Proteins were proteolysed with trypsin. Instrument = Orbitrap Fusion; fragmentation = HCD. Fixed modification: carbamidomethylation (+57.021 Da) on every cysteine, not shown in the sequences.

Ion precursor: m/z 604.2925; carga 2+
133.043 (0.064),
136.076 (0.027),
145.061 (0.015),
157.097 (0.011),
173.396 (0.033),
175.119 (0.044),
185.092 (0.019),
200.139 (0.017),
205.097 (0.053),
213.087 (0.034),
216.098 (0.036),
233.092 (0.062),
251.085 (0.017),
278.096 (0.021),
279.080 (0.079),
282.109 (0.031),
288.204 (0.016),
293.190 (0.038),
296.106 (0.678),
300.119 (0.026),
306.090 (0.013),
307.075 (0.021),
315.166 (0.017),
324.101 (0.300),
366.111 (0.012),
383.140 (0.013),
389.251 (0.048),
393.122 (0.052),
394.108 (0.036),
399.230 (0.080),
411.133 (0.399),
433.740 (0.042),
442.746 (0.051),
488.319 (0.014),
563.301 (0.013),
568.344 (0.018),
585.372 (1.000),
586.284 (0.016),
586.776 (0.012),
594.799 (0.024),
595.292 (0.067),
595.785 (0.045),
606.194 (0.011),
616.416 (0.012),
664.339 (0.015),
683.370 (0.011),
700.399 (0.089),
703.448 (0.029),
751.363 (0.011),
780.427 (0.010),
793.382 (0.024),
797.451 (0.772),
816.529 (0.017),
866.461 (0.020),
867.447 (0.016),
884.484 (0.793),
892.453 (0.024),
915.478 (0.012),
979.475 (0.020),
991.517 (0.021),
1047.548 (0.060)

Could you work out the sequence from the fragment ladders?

Precursor neutral mass is 1206.570 Da (m/z 604.2925, charge state 2+).

Start at 19.018 (water plus a proton) and follow the y series from the C-terminus:
y1 175.119: +156.101 = R
y2 288.204: +113.085 = L/I
y3 389.251: +101.047 = T
y4 488.319: +99.068 = V
y5 585.372: +97.053 = P
y6 700.399: +115.027 = D
y7 797.451: +97.052 = P
y8 884.484: +87.033 = S
y9 1047.548: +163.064 = Y
Taking the last y ion from MH+ leaves 160.03 = C(+57.02)

b fragments, read from the N-terminus, starting with one proton (1.007):
b2 324.101: +323.094 = a gap that may be C(+57.02) + Y (this step gives no order)
b3 411.133: +87.032 = S

Match = CYSPDPVTIR, mass (calc.) = 1206.570 Da. The ladders do not distinguish L from I.

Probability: 0.99
Ion assignments: 175.119 [y1], 288.204 [y2], 389.251 [y3], 488.319 [y4], 585.372 [y5], 293.190 [y5(2+)], 700.399 [y6], 797.451 [y7], 399.230 [y7(2+)], 884.484 [y8], 442.746 [y8(2+)], 1047.548 [y9], 324.101 [b2], 411.133 [b3], 568.344 [y5-NH3], 683.370 [y6-NH3], 780.427 [y7-NH3], 433.740 [y8-H2O(2+)], 306.090 [b2-H2O], 393.122 [b3-H2O], 133.043 [a1], 296.106 [a2], 383.140 [a3], 595.292 [parent-H2O(2+)], 595.785 [parent-NH3(2+)], 157.097 [internal-SP-CO], 185.092 [internal-SP], 213.087 [internal-PD], 282.109 [internal-SPD-H2O], 300.119 [internal-SPD], 136.076 [imm(Y)]